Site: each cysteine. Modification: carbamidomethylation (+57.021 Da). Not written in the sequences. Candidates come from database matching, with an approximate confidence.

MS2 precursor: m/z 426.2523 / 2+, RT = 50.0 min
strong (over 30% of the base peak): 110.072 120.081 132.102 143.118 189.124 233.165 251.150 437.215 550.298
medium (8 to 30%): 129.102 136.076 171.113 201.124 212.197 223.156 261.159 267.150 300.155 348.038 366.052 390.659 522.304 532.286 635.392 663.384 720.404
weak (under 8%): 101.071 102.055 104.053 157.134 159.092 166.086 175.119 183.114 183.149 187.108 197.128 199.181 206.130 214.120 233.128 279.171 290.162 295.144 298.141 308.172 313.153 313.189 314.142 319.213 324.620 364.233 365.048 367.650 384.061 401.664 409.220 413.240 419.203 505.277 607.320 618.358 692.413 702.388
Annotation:
132.102,y1
189.124,y2
251.150,b2
308.172,b3
437.215,b4
550.298,b5
663.384,b6
720.404,b7
171.113,y2-H2O
290.162,b3-H2O
419.203,b4-H2O
532.286,b5-H2O
702.388,b7-H2O
223.156,a2
409.220,a4
522.304,a5
635.392,a6
692.413,a7
300.155,int. LGE
413.240,int. LGEL
102.055,Imm-E
110.072,Imm-H
Candidate: HLGELLGI (prob. 99%)
PTMs: none; Molecular formula: C39H66N10O11; Monoisotopic mass: 850.4913 Da; Precursor mass error: -1.4 ppm; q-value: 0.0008; Specificity: one end was not made by the enzyme; Order not fixed by the main ion series: H1-L2

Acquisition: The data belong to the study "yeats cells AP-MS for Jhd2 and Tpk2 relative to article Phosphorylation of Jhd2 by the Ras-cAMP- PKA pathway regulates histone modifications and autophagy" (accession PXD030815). Species of origin: Saccharomyces cerevisiae. The digest was prepared with trypsin. Instrument: Q Exactive HF; fragmentation: HCD.